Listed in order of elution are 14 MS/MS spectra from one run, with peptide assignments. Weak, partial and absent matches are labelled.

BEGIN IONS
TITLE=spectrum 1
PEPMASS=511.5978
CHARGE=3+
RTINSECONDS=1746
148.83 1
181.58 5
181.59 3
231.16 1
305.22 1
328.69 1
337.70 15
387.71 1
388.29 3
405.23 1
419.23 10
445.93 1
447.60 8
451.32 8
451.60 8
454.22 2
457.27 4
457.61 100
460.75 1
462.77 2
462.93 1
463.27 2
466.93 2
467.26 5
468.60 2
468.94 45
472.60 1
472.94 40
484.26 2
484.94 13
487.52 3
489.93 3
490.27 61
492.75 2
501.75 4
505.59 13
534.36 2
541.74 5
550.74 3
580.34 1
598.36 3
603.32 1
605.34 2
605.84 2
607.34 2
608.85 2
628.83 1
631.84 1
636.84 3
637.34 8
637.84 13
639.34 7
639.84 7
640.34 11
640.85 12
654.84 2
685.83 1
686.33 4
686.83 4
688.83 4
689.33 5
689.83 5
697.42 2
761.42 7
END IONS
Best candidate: [TMTpro]-RGSS[Phospho]YM[Oxidation]K[TMTpro]
Probability: 0.65
Other possibilities: [TMTpro]-RGS[Phospho]SYM[Oxidation]K[TMTpro] (0.20)
Too few site-determining ions to place the modification firmly.
Peak identities, assuming the first:
y_1 +K[TMTpro] 451.32
y_2 +M[Oxidation] 598.36
y_3 +Y 761.42
b_1^2+ +[TMTpro]-R 231.16
b_6^2+ 541.74
y_2-CH4SO 534.36
y_2-H2O 580.34
y_3-CH4SO 697.42
b_4-H3PO4^2+ 337.70
b_5-H3PO4^2+ 419.23
b_6-H3PO4^2+ 492.75
precursor-CH4SO^3+ 490.27
precursor-H2O^3+ 505.59
whole tag 305.22

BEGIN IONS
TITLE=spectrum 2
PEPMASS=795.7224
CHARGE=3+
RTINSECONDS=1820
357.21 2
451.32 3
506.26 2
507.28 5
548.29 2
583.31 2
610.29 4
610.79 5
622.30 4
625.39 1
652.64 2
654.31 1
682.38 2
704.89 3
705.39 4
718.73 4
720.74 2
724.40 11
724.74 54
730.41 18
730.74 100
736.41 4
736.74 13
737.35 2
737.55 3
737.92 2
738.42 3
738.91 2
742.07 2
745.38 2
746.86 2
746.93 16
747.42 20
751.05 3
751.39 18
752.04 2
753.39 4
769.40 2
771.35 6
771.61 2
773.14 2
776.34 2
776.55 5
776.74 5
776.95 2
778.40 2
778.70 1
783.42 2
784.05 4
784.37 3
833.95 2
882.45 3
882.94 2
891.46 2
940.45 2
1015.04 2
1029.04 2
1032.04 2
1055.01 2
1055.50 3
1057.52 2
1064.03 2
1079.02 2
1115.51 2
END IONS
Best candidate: [TMTpro]-SDDRES[Phospho]K[TMTpro]SS[Phospho]SSK[TMTpro]
Probability: 0.40
Other possibilities: [TMTpro]-SDDRES[Phospho]K[TMTpro]S[Phospho]SSSK[TMTpro] (0.35); [TMTpro]-SDDRESK[TMTpro]S[Phospho]S[Phospho]SSK[TMTpro] (0.10); anything else (0.15)
Too few site-determining ions to place the modification firmly.
Peak identities, assuming the first:
y_1 +K[TMTpro] 451.32
y_3 +SS 625.39
b_2 +[TMTpro]-SD 507.28
b_3 +D 622.30
b_7-H3PO4^2+ 704.89
b_7-H3PO4^2+ 13C 705.39

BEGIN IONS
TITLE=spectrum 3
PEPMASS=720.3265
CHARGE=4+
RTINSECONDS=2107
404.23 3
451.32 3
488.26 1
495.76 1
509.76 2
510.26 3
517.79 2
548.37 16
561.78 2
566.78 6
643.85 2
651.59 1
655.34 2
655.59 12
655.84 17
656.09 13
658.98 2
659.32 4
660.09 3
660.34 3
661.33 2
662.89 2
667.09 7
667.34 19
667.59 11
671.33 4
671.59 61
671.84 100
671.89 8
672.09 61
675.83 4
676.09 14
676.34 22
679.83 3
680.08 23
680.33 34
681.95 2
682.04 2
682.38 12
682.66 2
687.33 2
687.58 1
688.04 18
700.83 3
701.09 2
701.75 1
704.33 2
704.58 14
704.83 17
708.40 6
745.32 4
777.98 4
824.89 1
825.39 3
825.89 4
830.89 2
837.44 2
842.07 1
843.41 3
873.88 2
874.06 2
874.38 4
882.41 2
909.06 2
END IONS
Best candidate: [TMTpro]-RNS[Phospho]YINPHS[Phospho]HSM[Oxidation]HEC[Carbamidomethyl]PK[TMTpro]
Probability: 0.45
Other possibilities: [TMTpro]-RNS[Phospho]YINPHSHS[Phospho]M[Oxidation]HEC[Carbamidomethyl]PK[TMTpro] (0.30); [TMTpro]-RNSY[Phospho]INPHSHS[Phospho]M[Oxidation]HEC[Carbamidomethyl]PK[TMTpro] (0.05); [TMTpro]-RNSY[Phospho]INPHS[Phospho]HSM[Oxidation]HEC[Carbamidomethyl]PK[TMTpro] (0.05)
Too few site-determining ions to place the modification firmly.
Peak identities, assuming the first:
y_1 +K[TMTpro] 451.32
y_2 +P 548.37
y_3 +C[Carbamidomethyl] 708.40
y_4 +E 837.44
y_11^2+ 873.88
b_5^2+ 509.76
b_6^2+ +N 566.78
y_11-H3PO4^2+ 824.89
b_4-H3PO4^2+ 404.23
b_6-H3PO4^2+ 517.79
precursor-CH4SO^4+ 704.33

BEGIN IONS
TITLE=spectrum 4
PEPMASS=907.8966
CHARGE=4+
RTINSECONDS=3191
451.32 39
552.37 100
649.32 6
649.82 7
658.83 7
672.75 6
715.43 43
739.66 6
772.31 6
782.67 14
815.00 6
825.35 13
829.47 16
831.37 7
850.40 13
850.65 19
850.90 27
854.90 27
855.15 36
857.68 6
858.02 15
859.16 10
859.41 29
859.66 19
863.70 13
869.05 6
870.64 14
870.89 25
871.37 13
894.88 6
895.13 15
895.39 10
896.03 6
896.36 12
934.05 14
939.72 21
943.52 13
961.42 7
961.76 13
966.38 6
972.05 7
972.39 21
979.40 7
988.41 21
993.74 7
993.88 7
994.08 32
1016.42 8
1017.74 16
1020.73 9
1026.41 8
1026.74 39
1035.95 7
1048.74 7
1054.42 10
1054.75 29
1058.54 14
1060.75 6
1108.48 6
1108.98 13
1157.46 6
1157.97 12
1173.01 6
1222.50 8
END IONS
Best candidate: [TMTpro]-S[Phospho]THS[Phospho]HQSDHQNDFSLQQEDNNYTK[TMTpro]
Probability: 0.25
Other possibilities: [TMTpro]-ST[Phospho]HS[Phospho]HQSDHQNDFSLQQEDNNYTK[TMTpro] (0.15); [TMTpro]-STHS[Phospho]HQS[Phospho]DHQNDFSLQQEDNNYTK[TMTpro] (0.15); [TMTpro]-S[Phospho]T[Phospho]HSHQSDHQNDFSLQQEDNNYTK[TMTpro] (0.15); anything else (0.30)
Too few site-determining ions to place the modification firmly.
Peak identities, assuming the first:
y_1 +K[TMTpro] 451.32
y_2 +T 552.37
y_3 +Y 715.43
y_4 +N 829.47
y_5 +N 943.52
y_6 +D 1058.54
b_8^2+ 672.75
b_16^2+ 1157.46
b_18^3+ +QE 857.68
b_21^3+ +DNN 972.05
b_22^3+ +Y 1026.41
y_8-H2O^2+ 649.32
y_8-NH3^2+ 649.82
b_16-H3PO4^2+ 1108.48
b_18^3+ 13C 858.02
b_21^3+ 13C 972.39
b_16-H3PO4^2+ 13C 1108.98
b_16^2+ 13C 1157.97

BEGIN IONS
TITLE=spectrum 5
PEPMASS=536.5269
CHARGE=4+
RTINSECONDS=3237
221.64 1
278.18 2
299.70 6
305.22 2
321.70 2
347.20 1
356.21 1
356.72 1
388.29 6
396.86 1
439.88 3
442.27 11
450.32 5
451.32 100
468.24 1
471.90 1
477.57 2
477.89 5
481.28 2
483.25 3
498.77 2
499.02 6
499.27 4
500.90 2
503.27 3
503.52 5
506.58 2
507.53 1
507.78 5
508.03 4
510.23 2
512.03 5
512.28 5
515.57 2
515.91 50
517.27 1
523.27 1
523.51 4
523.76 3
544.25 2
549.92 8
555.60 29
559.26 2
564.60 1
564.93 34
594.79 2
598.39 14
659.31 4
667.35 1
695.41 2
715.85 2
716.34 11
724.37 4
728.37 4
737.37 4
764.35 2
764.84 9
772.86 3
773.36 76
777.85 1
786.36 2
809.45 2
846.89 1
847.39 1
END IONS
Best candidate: [TMTpro]-HISS[Phospho]IHEENNFK[TMTpro]
Probability: 0.85
Other possibilities: [TMTpro]-HIS[Phospho]SIHEENNFK[TMTpro] (0.10)
Too few site-determining ions to place the modification firmly.
Chemical formula: C79[13C]14H146N21[15N]4O30P
Monoisotopic mass: 2142.0756 Da
Intensity explained: 75%
Backbone bonds with an ion: 8 of 11
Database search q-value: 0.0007
Peak identities, assuming the first:
y_1 +K[TMTpro] 451.32
y_2 +F 598.39
y_2^2+ 299.70
y_3^2+ +N 356.72
b_1 +[TMTpro]-H 442.27
b_1^2+ 221.64
b_2^2+ +I 278.18
b_3^2+ +S 321.70
b_7^2+ 594.79
b_7^3+ 396.86
b_8^2+ +E 659.31
b_8^3+ 439.88
b_9^2+ +N 716.34
b_9^3+ 477.89
b_10^2+ +N 773.36
b_10^3+ 515.91
b_11^2+ +F 846.89
b_11^3+ 564.93
y_3-NH3 695.41
y_4-NH3 809.45
y_10-NH3^2+ 786.36
b_4-H3PO4^2+ 356.21
b_6-H3PO4^2+ 481.28
b_9-H3PO4^2+ 667.35
b_10-H3PO4^2+ 724.37
b_10-H2O^2+ 764.35
b_10-NH3^2+ 764.84
precursor-H3PO4^4+ 512.03
whole tag 305.22
precursor-H3PO4^4+ 13C 512.28
b_11^2+ 13C 847.39

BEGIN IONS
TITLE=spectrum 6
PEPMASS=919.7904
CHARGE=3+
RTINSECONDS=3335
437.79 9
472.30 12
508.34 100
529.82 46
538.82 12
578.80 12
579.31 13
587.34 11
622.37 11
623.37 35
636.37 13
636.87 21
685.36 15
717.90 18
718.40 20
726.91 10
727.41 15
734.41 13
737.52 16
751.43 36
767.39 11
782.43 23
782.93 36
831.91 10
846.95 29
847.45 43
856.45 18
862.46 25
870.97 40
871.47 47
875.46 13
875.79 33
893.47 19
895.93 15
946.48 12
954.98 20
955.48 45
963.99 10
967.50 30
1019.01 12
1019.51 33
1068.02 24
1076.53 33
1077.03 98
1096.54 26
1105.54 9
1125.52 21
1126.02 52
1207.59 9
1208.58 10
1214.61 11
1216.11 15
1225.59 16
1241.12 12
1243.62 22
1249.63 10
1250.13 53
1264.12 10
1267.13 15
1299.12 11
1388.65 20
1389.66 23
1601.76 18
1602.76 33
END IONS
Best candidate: [TMTpro]-K[TMTpro]HS[Phospho]DNVYEESEQDGK[TMTpro]
Probability: 0.99
Chemical formula: C96[13C]21H185N24[15N]6O43P
Monoisotopic mass: 2756.3476 Da
Intensity explained: 59%
Backbone bonds with an ion: 10 of 14
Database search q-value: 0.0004
Peak identities:
y_2 +GK[TMTpro] 508.34
y_3 +D 623.37
y_4 +Q 751.43
y_6 +SE 967.50
y_7 +E 1096.54
y_8 +E 1225.59
y_9 +Y 1388.65
y_11 +NV 1601.76
b_1 +[TMTpro]-K[TMTpro] 737.52
b_2^2+ +H 437.79
b_4^2+ +S[Phospho]D 578.80
b_6^2+ +NV 685.36
b_9^2+ +YEE 895.93
b_13^2+ 1125.52
y_4-NH3 734.41
y_5-H2O 862.46
y_8-H2O 1207.59
b_3-H3PO4^2+ 472.30
b_4-H3PO4^2+ 529.82
b_6-H3PO4^2+ 636.37
b_7-H3PO4^2+ 717.90
b_8-H3PO4^2+ 782.43
b_9-H3PO4^2+ 846.95
b_11-H3PO4^2+ 954.98
b_12-H3PO4^2+ 1019.01
b_13-H3PO4^2+ 1076.53
b_4^2+ 13C 579.31
b_7-H3PO4^2+ 13C 718.40
b_8-H3PO4^2+ 13C 782.93
b_9-H3PO4^2+ 13C 847.45
b_11-H3PO4^2+ 13C 955.48
b_13^2+ 13C 1126.02
y_9 13C 1389.66
y_11 13C 1602.76

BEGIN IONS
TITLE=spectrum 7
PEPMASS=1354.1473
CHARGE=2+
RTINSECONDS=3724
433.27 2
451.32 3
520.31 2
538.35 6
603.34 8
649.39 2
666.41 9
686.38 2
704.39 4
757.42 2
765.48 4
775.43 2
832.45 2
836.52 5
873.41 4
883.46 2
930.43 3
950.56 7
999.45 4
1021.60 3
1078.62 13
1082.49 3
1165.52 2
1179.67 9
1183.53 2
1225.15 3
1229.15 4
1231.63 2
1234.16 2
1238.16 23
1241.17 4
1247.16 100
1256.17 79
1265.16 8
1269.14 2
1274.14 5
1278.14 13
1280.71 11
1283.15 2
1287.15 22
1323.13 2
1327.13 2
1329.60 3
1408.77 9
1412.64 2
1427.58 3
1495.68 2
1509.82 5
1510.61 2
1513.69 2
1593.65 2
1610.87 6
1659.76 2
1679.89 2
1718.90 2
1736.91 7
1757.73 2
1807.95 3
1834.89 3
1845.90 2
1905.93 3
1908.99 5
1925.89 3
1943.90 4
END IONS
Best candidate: [TMTpro]-GAST[Phospho]TAGS[Phospho]TTGATTGANAVQSK[TMTpro]
Probability: 0.85
Other possibilities: [TMTpro]-GASTT[Phospho]AGS[Phospho]TTGATTGANAVQSK[TMTpro] (0.05)
Too few site-determining ions to place the modification firmly.
Chemical formula: C92[13C]14H183N27[15N]4O46P2
Monoisotopic mass: 2706.2760 Da
Intensity explained: 35%
Backbone bonds with an ion: 18 of 21
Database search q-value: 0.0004
Peak identities, assuming the first:
y_1 +K[TMTpro] 451.32
y_2 +S 538.35
y_3 +Q 666.41
y_4 +V 765.48
y_5 +A 836.52
y_6 +N 950.56
y_7 +A 1021.60
y_8 +G 1078.62
y_9 +T 1179.67
y_10 +T 1280.71
y_12 +GA 1408.77
y_13 +T 1509.82
y_14 +T 1610.87
y_16 +GS[Phospho] 1834.89
y_17 +A 1905.93
b_2 +[TMTpro]-GA 433.27
b_3 +S 520.31
b_6 +T[Phospho]TA 873.41
b_7 +G 930.43
b_12 1427.58
b_16 1757.73
y_3-NH3 649.39
y_15-H3PO4 1679.89
y_16-H3PO4 1736.91
y_17-H3PO4 1807.95
y_18-H3PO4 1908.99
b_4-H3PO4 603.34
b_5-H3PO4 704.39
b_6-H3PO4 775.43
b_7-H3PO4 832.45
b_8-H3PO4 999.45
b_12-H3PO4 1329.60
b_13-H2O 1510.61
b_16-H3PO4 1659.76
b_19-H3PO4 1943.90

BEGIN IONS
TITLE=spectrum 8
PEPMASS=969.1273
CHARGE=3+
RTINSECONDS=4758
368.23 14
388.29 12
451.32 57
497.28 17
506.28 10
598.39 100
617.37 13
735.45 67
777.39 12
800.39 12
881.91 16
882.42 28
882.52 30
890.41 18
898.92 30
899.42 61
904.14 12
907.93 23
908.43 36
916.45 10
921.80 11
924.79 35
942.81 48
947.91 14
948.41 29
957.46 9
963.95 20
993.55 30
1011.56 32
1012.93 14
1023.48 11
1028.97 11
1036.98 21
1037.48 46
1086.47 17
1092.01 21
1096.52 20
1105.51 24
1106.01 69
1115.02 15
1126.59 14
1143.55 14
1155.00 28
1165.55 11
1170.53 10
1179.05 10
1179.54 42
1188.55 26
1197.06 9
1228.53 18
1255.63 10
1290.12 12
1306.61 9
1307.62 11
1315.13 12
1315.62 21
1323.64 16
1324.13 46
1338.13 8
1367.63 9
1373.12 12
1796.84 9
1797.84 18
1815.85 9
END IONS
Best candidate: [TMTpro]-SRS[Phospho]SNNIYTNEEDEFHFK[TMTpro]
Probability: 0.65
Other possibilities: [TMTpro]-SRSS[Phospho]NNIYTNEEDEFHFK[TMTpro] (0.20); [TMTpro]-S[Phospho]RSSNNIYTNEEDEFHFK[TMTpro] (0.10)
Too few site-determining ions to place the modification firmly.
Peak identities, assuming the first:
y_1 +K[TMTpro] 451.32
y_2 +F 598.39
y_3 +H 735.45
y_3^2+ 368.23
y_4 +F 882.52
y_5 +E 1011.56
y_5^2+ 506.28
y_6 +D 1126.59
y_7 +E 1255.63
y_10^2+ +TNE 800.39
y_11^2+ +Y 881.91
b_7 1143.55
b_8 +Y 1306.61
b_13^2+ 947.91
y_5-H2O 993.55
y_5-H2O^2+ 497.28
y_8-NH3 1367.63
b_3-H3PO4 617.37
b_13-H3PO4 1796.84
b_13-H3PO4^2+ 898.92
b_15-H3PO4^2+ 1036.98
b_16-H3PO4^2+ 1105.51
b_17-H3PO4^2+ 1179.05
y_11^2+ 13C 882.42
b_13-H3PO4^2+ 13C 899.42
b_13^2+ 13C 948.41
b_15-H3PO4^2+ 13C 1037.48
b_8 13C 1307.62
b_13-H3PO4 13C 1797.84

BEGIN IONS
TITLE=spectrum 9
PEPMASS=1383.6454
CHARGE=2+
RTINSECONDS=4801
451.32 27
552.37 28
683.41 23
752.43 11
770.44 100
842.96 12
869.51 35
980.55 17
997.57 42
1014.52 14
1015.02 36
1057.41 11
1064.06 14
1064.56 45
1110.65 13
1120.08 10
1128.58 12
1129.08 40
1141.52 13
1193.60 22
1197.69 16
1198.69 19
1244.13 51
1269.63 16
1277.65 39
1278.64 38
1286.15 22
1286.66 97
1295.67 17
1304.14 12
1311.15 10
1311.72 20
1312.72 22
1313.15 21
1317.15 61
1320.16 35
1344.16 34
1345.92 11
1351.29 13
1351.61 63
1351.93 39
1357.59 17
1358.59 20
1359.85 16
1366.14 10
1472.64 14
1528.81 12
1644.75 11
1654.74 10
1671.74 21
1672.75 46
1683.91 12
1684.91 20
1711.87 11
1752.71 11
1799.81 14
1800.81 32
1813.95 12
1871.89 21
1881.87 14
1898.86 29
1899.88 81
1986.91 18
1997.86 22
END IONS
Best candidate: [Acetyl]-AS[Phospho]TEEVSQERSENSIQVSMTK[TMTpro]
Probability: 0.65
Other possibilities: [Acetyl]-AST[Phospho]EEVSQERSENSIQVSMTK[TMTpro] (0.30)
Too few site-determining ions to place the modification firmly.
Peak identities, assuming the first:
y_1 +K[TMTpro] 451.32
y_2 +T 552.37
y_3 +M 683.41
y_4 +S 770.44
y_5 +V 869.51
y_6 +Q 997.57
y_7 +I 1110.65
y_8 +S 1197.69
y_9 +N 1311.72
y_12 +RSE 1683.91
y_15^2+ +SQE 1014.52
y_16^2+ +V 1064.06
y_17^2+ +E 1128.58
y_4-H2O 752.43
y_6-NH3 980.55
b_10-H3PO4 1141.52
b_12-H3PO4 1357.59
b_15-H3PO4 1671.74
b_16-H3PO4 1799.81
b_17-H3PO4 1898.86
y_8 13C 1198.69
y_9 13C 1312.72
b_12-H3PO4 13C 1358.59
y_12 13C 1684.91

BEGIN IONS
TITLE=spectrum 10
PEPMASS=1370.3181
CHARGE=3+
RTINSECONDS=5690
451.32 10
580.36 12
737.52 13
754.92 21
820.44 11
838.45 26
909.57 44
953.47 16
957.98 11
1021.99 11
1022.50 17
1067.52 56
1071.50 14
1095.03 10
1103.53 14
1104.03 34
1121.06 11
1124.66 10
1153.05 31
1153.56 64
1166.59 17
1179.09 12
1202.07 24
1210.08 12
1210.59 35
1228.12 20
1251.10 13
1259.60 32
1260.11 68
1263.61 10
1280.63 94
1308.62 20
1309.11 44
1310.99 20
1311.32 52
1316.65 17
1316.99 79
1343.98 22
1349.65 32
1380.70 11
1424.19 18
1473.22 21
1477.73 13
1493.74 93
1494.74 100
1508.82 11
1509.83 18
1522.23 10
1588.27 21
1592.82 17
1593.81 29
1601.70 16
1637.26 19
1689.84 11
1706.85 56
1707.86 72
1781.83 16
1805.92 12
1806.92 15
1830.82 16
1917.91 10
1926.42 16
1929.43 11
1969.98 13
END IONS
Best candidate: [TMTpro]-K[TMTpro]GDNTS[Phospho]LSDM[Oxidation]EEEYVNVNVNVNDEEEK[TMTpro]
Probability: 0.50
Other possibilities: [TMTpro]-K[TMTpro]GDNTSLS[Phospho]DM[Oxidation]EEEYVNVNVNVNDEEEK[TMTpro] (0.45)
Too few site-determining ions to place the modification firmly.
Peak identities, assuming the first:
y_1 +K[TMTpro] 451.32
y_2 +E 580.36
y_4 +EE 838.45
y_5 +D 953.47
y_6 +N 1067.52
y_7 +V 1166.59
y_8 +N 1280.63
y_10 +NV 1493.74
y_11 +V 1592.82
y_12 +N 1706.85
y_13 +V 1805.92
b_1 +[TMTpro]-K[TMTpro] 737.52
b_3 +GD 909.57
b_5 +NT 1124.66
b_17^2+ 1308.62
y_4-H2O 820.44
y_8-NH3 1263.61
y_12-NH3 1689.84
b_9-H3PO4 1508.82
b_9-H3PO4^2+ 754.92
b_13-H3PO4^2+ 1021.99
b_14-H3PO4^2+ 1103.53
b_16-H3PO4^2+ 1210.08
b_18-H3PO4^2+ 1316.65
b_13-H3PO4^2+ 13C 1022.50
b_14-H3PO4^2+ 13C 1104.03
b_17^2+ 13C 1309.11
y_10 13C 1494.74
b_9-H3PO4 13C 1509.83
y_11 13C 1593.81
y_12 13C 1707.86
y_13 13C 1806.92

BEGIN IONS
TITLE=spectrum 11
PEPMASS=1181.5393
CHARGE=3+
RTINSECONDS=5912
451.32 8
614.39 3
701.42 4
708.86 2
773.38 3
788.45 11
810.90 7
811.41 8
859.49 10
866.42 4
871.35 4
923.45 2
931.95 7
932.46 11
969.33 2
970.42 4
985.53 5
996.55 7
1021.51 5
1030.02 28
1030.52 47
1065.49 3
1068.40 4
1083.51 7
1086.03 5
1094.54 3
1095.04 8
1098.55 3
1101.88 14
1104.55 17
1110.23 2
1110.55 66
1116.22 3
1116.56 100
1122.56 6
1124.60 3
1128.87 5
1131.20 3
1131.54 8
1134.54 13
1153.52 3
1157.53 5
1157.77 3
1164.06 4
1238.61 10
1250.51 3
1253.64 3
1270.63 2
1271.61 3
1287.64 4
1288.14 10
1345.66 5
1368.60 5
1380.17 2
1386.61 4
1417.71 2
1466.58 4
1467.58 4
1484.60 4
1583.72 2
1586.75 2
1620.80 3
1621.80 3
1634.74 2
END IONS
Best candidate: [TMTpro]-S[Phospho]NTS[Phospho]DVLSSEPVNQGFYEQHASSYK[TMTpro]
Probability: 0.45
Other possibilities: [TMTpro]-S[Phospho]NT[Phospho]SDVLSSEPVNQGFYEQHASSYK[TMTpro] (0.25); [TMTpro]-SNT[Phospho]S[Phospho]DVLSSEPVNQGFYEQHASSYK[TMTpro] (0.25)
Too few site-determining ions to place the modification firmly.
Peak identities, assuming the first:
y_1 +K[TMTpro] 451.32
y_2 +Y 614.39
y_3 +S 701.42
y_4 +S 788.45
y_5 +A 859.49
y_6 +H 996.55
y_7 +Q 1124.60
y_8 +E 1253.64
y_9^2+ +Y 708.86
y_11 +GF 1620.80
y_11^2+ 810.90
y_13^2+ +NQ 931.95
y_15^2+ +PV 1030.02
y_16^2+ +E 1094.54
y_20^2+ 1287.64
b_5 969.33
b_6 +V 1068.40
b_10 1484.60
y_12-NH3^2+ 866.42
y_13-NH3^2+ 923.45
y_15-NH3^2+ 1021.51
y_16-NH3^2+ 1086.03
b_5-H3PO4 871.35
b_6-H3PO4 970.42
b_7-H3PO4 1083.51
b_8-H2O 1250.51
b_10-H3PO4 1386.61
b_10-H2O 1466.58
b_10-NH3 1467.58
y_11^2+ 13C 811.41
y_13^2+ 13C 932.46
y_15^2+ 13C 1030.52
y_20^2+ 13C 1288.14
y_11 13C 1621.80

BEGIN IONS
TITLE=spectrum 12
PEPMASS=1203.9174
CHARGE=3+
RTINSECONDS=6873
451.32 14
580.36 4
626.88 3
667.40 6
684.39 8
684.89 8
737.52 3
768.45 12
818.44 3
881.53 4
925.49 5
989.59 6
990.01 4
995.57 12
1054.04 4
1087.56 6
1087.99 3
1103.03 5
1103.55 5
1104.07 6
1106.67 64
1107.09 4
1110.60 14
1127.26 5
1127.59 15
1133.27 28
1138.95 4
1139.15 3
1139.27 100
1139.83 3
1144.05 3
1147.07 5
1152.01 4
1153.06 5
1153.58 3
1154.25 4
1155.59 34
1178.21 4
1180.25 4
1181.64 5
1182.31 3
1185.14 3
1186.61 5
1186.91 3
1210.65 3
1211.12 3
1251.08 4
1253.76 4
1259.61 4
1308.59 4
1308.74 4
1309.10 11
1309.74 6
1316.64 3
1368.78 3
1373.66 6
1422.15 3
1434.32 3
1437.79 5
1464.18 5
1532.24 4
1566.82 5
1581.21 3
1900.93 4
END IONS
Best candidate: [TMTpro]-K[TMTpro]NSNTVDS[Phospho]S[Phospho]ENVEEVVDNLTSEK[TMTpro]
Probability: 0.95
Chemical formula: C126[13C]21H246N32[15N]6O61P2
Monoisotopic mass: 3608.7317 Da
Intensity explained: 19%
Backbone bonds with an ion: 13 of 22
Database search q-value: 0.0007
Peak identities:
y_1 +K[TMTpro] 451.32
y_2 +E 580.36
y_3 +S 667.40
y_4 +T 768.45
y_5 +L 881.53
y_6 +N 995.57
y_7 +D 1110.60
y_9 +VV 1308.74
y_10 +E 1437.79
y_11 +E 1566.82
b_1 +[TMTpro]-K[TMTpro] 737.52
b_6^2+ 626.88
b_7^2+ +D 684.39
b_7^2+ 13C 684.89

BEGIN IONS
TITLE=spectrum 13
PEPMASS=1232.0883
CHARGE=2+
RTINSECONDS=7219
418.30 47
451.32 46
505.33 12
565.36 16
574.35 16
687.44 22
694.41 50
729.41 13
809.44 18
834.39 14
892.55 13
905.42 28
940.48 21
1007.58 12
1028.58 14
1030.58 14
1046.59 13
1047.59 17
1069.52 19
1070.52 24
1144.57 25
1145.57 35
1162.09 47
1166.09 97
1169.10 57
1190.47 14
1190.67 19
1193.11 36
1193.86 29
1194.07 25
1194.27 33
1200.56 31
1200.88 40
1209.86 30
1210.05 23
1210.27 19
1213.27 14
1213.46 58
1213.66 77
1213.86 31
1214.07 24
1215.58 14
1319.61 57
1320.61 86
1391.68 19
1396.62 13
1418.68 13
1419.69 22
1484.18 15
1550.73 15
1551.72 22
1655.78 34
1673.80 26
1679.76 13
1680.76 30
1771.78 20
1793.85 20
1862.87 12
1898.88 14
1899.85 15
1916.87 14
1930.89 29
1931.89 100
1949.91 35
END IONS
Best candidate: [TMTpro]-ISS[Phospho]IEMVSYEMDENK[TMTpro]
Probability: 0.98
Chemical formula: C90[13C]14H170N19[15N]4O38PS2
Monoisotopic mass: 2462.1607 Da
Intensity explained: 30%
Backbone bonds with an ion: 10 of 14
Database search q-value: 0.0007
Peak identities:
y_1 +K[TMTpro] 451.32
y_2 +N 565.36
y_3 +E 694.41
y_4 +D 809.44
y_5 +M 940.48
y_6 +E 1069.52
y_8 +SY 1319.61
y_9 +V 1418.68
b_1 +[TMTpro]-I 418.30
b_2 +S 505.33
b_7 1144.57
b_3-H3PO4 574.35
b_4-H3PO4 687.44
b_7-H3PO4 1046.59
y_6 13C 1070.52
b_7 13C 1145.57
y_8 13C 1320.61
y_9 13C 1419.69

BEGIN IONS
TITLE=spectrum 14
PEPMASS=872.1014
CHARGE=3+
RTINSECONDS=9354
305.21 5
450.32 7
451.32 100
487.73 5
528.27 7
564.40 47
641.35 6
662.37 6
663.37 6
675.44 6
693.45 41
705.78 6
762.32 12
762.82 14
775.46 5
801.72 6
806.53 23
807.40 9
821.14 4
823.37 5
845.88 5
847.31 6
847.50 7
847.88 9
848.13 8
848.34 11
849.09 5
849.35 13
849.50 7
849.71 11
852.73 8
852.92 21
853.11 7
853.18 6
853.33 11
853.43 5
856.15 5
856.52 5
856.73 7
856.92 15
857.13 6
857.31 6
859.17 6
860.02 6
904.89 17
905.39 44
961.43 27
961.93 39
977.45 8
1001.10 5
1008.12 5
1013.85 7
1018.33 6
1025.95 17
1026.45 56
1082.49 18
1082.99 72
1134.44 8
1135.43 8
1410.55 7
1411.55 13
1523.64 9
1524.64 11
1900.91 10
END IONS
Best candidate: [TMTpro]-MTGS[Phospho]DEEFEIGDILEIK[TMTpro]
Probability: 0.70
Other possibilities: [TMTpro]-MT[Phospho]GSDEEFEIGDILEIK[TMTpro] (0.20)
Too few site-determining ions to place the modification firmly.
Peak identities, assuming the first:
y_1 +K[TMTpro] 451.32
y_2 +I 564.40
y_3 +E 693.45
y_4 +L 806.53
b_7 1134.44
b_9 +FE 1410.55
b_10 +I 1523.64
y_3-H2O 675.44
whole tag 305.21
b_7 13C 1135.43
b_10 13C 1524.64

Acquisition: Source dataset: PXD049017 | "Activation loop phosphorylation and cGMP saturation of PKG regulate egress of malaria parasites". Sample from Plasmodium falciparum 3D7. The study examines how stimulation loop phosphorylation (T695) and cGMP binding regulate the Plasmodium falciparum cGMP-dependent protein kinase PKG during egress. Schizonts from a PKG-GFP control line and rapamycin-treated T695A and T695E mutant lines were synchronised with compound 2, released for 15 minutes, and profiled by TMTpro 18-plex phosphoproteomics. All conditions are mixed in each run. Sample details: strain: 3D7; material: schizonts; treatment: compound 2 for 2 h then washout for 15 min; extract: phosphopeptides (SMOAC TiO2 and Fe-NTA), high pH reversed-phase fraction; tmt mix: PKG-GFP control, pkg T695A and pkg T695E lines (rapamycin treated), 3 biological x 2 technical replicates; fraction: 4. Proteolysis was carried out with trypsin. Run on Orbitrap Eclipse, fragmented with CID.